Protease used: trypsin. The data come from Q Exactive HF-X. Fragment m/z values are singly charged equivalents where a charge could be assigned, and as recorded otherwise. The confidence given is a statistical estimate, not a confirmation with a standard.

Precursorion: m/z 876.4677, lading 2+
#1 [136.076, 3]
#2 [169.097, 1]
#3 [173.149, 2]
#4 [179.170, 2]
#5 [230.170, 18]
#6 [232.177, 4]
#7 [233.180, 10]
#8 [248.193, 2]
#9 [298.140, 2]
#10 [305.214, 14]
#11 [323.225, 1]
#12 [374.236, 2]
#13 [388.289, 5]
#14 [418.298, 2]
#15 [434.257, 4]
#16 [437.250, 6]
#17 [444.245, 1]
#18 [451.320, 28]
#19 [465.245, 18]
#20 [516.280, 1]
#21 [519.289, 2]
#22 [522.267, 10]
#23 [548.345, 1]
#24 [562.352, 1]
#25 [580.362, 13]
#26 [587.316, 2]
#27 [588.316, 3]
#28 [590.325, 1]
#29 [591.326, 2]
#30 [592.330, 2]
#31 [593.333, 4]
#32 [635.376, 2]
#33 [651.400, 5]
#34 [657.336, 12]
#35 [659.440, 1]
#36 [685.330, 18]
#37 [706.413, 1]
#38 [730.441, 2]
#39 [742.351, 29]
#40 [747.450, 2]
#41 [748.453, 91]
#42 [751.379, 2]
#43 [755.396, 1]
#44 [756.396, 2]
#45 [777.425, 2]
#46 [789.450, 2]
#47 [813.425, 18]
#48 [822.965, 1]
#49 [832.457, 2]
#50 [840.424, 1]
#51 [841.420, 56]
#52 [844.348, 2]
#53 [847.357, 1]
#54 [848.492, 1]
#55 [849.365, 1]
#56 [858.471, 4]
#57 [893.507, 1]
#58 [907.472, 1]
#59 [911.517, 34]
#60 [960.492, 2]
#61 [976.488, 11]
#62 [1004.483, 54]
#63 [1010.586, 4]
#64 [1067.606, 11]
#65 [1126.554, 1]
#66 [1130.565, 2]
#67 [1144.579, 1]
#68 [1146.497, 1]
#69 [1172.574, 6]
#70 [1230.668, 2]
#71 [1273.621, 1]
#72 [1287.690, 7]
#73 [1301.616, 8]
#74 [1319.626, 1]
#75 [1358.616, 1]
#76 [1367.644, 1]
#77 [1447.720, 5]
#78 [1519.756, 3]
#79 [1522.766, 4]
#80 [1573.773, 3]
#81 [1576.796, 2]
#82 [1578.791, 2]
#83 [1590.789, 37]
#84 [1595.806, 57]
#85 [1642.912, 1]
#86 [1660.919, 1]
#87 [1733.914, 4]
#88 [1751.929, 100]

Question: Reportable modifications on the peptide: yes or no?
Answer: Yes. Present: a TMTpro tag on the N-terminus, carbamidomethylation on C1 and a TMTpro tag on K10.

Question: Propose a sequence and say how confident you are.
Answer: [+304.2071]-C[+57.0215]GYGVYPAEK[+304.2071] (99%)

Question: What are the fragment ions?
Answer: immonium Y at 136.076, int PA at 169.097, int PAE at 298.140, cleaved tag at 305.214, a1 at 437.250, y1 at 451.320, b1 at 465.245, b2 at 522.267, y2-H2O at 562.352, y2 at 580.362, y3 at 651.400, a3 at 657.336, b3 at 685.330, y4-H2O at 730.441, b4 at 742.351, y4 at 748.453, a5 at 813.425, b5 at 841.420, y5-H2O at 893.507, y5 at 911.517, a6 at 976.488, b6 at 1004.483, y6 at 1010.586, y7 at 1067.606, a8 at 1144.579, b8 at 1172.574, y8 at 1230.668, a9 at 1273.621, y9 at 1287.690, b9 at 1301.616, precursor at 1751.929

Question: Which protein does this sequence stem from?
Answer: Nebulin-related-anchoring protein-like (LOC103055167, A0A9F2RCD1), residues 9 to 18.

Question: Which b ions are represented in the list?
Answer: b1, b2, b3, b4, b5, b6, b8 and b9.

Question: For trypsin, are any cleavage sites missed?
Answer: No missed cleavages.

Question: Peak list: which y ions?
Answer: y1, y2, y3, y4, y5, y6, y7, y8 and y9.